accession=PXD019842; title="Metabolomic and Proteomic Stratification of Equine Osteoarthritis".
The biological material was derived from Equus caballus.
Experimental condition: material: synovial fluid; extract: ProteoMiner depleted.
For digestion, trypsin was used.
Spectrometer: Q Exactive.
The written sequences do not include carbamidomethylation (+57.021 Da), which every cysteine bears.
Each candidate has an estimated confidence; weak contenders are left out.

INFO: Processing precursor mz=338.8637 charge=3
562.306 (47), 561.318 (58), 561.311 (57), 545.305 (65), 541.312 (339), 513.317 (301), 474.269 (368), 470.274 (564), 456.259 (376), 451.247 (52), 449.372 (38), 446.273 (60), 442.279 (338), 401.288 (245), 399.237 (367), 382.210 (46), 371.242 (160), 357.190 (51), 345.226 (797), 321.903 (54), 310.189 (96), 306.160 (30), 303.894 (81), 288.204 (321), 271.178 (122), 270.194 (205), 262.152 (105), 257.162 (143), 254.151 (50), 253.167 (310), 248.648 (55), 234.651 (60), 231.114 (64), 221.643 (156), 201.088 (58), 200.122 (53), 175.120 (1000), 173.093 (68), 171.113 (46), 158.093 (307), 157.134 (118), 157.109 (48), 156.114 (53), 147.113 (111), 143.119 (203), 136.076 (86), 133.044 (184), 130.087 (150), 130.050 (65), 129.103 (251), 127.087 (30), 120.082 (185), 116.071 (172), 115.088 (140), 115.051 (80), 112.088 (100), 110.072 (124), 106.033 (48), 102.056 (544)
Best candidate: LREAAEGLR, secure, 99%
Modifications: none | Chemical formula: C42H75N15O14 | Monoisotopic mass: 1013.5618 Da | Precursor mass error: +7.4 ppm
Peak assignments: 175.120 y1; 288.204 y2; 345.226 y3; 474.269 y4; 545.305 y5; 451.247 y8 2+; 270.194 b2; 399.237 b3; 200.122 b3 2+; 470.274 b4; 541.312 b5; 157.109 y1-H2O; 158.093 y1-NH3; 271.178 y2-NH3; 456.259 y4-H2O; 253.167 b2-NH3; 127.087 b2-NH3 2+; 382.210 b3-NH3; 262.152 b5-H2O 2+; 371.242 a3; 442.279 a4; 513.317 a5; 143.119 internal GL-CO; 171.113 internal GL; 173.093 internal EA-CO; 201.088 internal EA; 357.190 internal REA; 102.056 Imm-E; 112.088 Imm-R-NH3